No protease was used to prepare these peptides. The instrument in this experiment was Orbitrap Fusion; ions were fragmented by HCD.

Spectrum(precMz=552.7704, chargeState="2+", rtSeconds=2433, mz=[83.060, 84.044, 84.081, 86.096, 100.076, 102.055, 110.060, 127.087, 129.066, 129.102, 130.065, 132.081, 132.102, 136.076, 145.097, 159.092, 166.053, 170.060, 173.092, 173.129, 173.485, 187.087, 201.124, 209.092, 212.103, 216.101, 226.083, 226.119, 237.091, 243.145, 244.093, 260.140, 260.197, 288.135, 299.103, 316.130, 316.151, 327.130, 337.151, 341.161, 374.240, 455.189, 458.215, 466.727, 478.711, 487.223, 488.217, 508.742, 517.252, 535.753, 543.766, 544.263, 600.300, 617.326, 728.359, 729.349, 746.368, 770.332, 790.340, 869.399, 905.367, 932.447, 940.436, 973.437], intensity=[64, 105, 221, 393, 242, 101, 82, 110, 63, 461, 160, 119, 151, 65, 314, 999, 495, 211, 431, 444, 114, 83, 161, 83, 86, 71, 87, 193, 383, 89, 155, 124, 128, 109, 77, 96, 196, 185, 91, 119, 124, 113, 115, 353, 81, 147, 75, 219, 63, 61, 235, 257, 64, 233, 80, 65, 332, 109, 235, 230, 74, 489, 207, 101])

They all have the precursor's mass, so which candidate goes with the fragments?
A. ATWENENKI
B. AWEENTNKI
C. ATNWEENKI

It is A, ATWENENKI. Matching b and y ions: 12 for A, 6 for B and 9 for C.

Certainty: 99%
Annotated peaks: 159.09 [W immonium], 932.45 [y7], 173.09 [b2], 86.10 [L/I immonium], 466.73 [y7²⁺], 746.37 [y6], 145.10 [a2], 544.26 [precursor-H2O²⁺ M+1], 543.77 [precursor-H2O²⁺], 617.33 [y5], 84.08 [K-NH3 immonium], 508.74 [y8-NH3²⁺], 244.09 [internal EN], 132.10 [y1], 487.22 [b8²⁺], 260.20 [y2], 260.14 [internal TW-CO], 374.24 [y3], 341.16 [b3-H2O], 458.22 [y7-NH3²⁺], 288.14 [internal TW], 84.04 [E-H2O immonium], 973.44 [b8], 102.06 [E immonium], 316.13 [internal WE], 243.15 [internal NK], 226.08 [internal EN-H2O], 478.71 [b8-NH3²⁺], 728.36 [y6-H2O], 488.22 [b4], 729.35 [y6-NH3], 600.30 [y5-NH3], 517.25 [y8²⁺]
Probable co-eluting peptide: SLDPNDQVAM(ox) (2+), giving 166.05 [y1], 201.12 [b2], 237.09 [y2], 316.15 [b3], 770.33 [b7], 790.34 [y7], 869.40 [b8], 905.37 [y8], 940.44 [b9]